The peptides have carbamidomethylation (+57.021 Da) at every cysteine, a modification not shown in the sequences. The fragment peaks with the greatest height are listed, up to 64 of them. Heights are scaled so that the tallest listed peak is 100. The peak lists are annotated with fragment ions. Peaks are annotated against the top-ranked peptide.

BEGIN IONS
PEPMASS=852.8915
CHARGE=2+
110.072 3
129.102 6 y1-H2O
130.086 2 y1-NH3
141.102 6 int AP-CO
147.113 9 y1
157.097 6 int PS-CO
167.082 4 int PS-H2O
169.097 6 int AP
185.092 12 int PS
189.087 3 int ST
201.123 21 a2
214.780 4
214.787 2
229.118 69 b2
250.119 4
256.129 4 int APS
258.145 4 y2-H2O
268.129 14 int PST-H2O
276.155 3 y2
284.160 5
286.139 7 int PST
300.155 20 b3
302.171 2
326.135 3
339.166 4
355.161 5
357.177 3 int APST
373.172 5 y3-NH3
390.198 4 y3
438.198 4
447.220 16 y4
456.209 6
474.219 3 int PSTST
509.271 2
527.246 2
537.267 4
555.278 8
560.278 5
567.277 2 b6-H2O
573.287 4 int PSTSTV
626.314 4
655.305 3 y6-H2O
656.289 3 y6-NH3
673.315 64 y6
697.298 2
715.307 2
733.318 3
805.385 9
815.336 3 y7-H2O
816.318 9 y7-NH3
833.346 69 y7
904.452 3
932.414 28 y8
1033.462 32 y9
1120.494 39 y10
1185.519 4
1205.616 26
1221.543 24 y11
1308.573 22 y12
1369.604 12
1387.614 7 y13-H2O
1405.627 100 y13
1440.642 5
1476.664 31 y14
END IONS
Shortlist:
  VEAPSTSTVCPEGNEK, secure
Mods: only the fixed ones
Chemical formula: C69H113N19O29S
Calculated mass: 1703.7672 Da
Error: +0.7 ppm
Explained intensity: 83%
Cleavages seen: 13 of 15
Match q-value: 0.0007
Observed mass: 1703.768 Da
Residues the ladder does not order: V1-E2, P11-E12

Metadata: The specimen is from Nicotiana benthamiana. The sample: material: leaf; extract: streptavidin-enriched biotinylated proteins; treatment: biotin labelling; method: Q Exactive HF, top7; pooled peak list. enzyme=trypsin. Charge deconvolution was applied to those fragments whose charge was readable.